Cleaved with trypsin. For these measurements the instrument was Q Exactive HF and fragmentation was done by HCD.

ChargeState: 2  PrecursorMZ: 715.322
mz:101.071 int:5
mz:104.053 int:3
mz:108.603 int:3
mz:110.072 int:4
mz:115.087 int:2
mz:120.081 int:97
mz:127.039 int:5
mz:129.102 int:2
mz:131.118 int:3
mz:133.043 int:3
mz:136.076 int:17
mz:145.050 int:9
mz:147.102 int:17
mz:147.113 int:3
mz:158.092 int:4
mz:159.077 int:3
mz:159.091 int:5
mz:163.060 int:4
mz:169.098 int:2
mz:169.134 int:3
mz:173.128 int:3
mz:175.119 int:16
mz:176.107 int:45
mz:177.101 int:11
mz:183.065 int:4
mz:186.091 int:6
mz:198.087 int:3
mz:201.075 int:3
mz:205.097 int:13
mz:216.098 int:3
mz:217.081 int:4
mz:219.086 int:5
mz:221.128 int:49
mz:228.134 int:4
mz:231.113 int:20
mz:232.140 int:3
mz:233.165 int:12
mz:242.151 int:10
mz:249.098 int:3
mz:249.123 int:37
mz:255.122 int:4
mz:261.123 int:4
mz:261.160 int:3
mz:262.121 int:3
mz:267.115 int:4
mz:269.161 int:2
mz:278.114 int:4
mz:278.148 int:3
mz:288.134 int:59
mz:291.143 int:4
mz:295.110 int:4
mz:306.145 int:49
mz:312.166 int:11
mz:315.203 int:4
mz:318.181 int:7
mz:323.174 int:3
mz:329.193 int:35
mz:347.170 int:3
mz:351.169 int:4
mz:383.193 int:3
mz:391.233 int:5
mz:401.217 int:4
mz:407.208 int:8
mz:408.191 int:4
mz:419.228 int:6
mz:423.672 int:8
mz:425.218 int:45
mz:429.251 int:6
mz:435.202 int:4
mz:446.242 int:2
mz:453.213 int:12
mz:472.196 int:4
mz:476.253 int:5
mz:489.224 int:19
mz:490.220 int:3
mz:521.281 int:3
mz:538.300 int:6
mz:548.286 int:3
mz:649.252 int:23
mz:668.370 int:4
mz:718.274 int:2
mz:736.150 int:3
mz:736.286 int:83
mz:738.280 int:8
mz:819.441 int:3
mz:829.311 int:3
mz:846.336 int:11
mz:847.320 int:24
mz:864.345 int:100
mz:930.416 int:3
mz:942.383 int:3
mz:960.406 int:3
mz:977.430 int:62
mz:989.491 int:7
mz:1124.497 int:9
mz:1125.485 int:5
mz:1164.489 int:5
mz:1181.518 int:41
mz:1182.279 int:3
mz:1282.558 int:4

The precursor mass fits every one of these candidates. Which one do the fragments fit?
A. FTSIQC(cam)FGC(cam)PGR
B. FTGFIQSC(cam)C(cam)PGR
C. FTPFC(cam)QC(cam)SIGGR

The answer is B. Matches (b and y ions) = 7 for A, 14 for B and 5 for C.

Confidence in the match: 99%
Ion assignments: 175.12 y1, 232.14 y2, 329.19 y3, 489.22 y4, 649.25 y5, 736.29 y6, 864.35 y7, 977.43 y8, 1124.50 y9, 1181.52 y10, 1282.56 y11, 249.12 b2, 306.15 b3, 453.21 b4, 158.09 y1-NH3, 312.17 y3-NH3, 472.20 y4-NH3, 718.27 y6-H2O, 846.34 y7-H2O, 847.32 y7-NH3, 423.67 y7-H2O++, 960.41 y8-NH3, 1164.49 y10-NH3, 231.11 b2-H2O, 288.13 b3-H2O, 435.20 b4-H2O, 548.29 b5-H2O, 221.13 a2, 278.15 a3, 425.22 a4, 159.08 internal TG, 177.10 internal GF-CO, 198.09 internal QS-H2O, 205.10 internal GF, 216.10 internal QS, 233.17 internal FI-CO, 242.15 internal IQ, 261.16 internal FI, 318.18 internal GFI, 419.23 internal TGFI, 446.24 internal GFIQ, 476.25 internal FIQS, 101.07 imm. Q, 120.08 imm. F, 133.04 imm. C(cam)